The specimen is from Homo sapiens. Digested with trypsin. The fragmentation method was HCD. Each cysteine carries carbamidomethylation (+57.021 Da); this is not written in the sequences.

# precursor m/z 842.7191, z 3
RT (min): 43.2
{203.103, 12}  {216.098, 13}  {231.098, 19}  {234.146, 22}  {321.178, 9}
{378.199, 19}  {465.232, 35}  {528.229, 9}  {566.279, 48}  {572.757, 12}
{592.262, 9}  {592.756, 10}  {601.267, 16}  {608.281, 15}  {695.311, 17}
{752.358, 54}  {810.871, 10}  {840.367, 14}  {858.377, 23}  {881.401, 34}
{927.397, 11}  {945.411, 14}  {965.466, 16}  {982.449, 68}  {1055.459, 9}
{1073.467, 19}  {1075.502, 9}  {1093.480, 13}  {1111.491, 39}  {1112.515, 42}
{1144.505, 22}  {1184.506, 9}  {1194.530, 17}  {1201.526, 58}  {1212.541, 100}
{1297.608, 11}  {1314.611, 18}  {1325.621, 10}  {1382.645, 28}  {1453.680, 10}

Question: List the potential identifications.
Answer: VEHNQSYSQAGITETEWTSGSSK (very strong)

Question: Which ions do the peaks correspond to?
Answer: int(TE-CO) 203.10, int(QS) 216.10, int(TE) 231.10, y2 234.15, y3 321.18, y4 378.20, y5 465.23, b9-H2O^2+ 528.23, y6 566.28, b10^2+ 572.76, b11-H2O^2+ 592.26, b11-NH3^2+ 592.76, b11^2+ 601.27, b5 608.28, b6 695.31, y7 752.36, b7-H2O 840.37, b7 858.38, y8 881.40, b8-H2O 927.40, b8 945.41, y9 982.45, b9-H2O 1055.46, b9 1073.47, y10-H2O 1093.48, y10 1111.49, b10 1144.51, b11-NH3 1184.51, y11-H2O 1194.53, b11 1201.53, y11 1212.54, b12 1314.61, y12 1325.62, y13 1382.65, y14 1453.68

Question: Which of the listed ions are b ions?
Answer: b5, b6, b7, b8, b9, b10, b11 and b12.

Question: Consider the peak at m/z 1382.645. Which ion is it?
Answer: Ion: y13. m/z: 1382.645. Corresponds to the last 13 residues (GITETEWTSGSSK), charge 1+.